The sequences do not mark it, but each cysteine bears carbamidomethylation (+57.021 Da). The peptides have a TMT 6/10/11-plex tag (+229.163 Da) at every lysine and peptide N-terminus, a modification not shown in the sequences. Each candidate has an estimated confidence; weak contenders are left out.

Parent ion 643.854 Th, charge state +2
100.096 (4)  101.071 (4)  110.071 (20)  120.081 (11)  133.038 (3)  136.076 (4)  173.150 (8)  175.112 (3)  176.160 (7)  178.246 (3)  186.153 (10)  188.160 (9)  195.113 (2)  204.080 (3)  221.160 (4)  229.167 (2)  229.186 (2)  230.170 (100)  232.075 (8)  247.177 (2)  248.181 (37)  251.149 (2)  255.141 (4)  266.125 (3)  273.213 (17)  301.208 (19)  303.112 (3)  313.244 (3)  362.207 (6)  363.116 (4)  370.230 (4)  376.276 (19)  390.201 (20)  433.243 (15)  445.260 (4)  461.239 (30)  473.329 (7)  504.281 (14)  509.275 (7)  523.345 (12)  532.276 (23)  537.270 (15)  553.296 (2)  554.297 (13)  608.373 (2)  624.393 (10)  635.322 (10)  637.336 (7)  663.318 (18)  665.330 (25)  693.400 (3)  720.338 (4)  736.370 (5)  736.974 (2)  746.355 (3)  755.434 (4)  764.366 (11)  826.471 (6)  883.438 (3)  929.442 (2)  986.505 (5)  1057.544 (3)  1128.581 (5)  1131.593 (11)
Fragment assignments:
376.276,y1
523.345,y2
986.505,y6
301.208,b1
764.366,b5
746.355,b5-18
273.213,a1
736.370,a5
120.081,imm F
230.170,tag ion
First choice: AMM[+15.9949]NAFK
Estimated confidence: 0.65
Lower-ranked matches: AM[+15.9949]MNAFK - 0.20

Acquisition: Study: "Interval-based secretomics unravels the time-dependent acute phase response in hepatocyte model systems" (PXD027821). Species: Homo sapiens. The sample: material: secretome (cell culture supernatant). Digestion was done with trypsin. MS used: Q Exactive.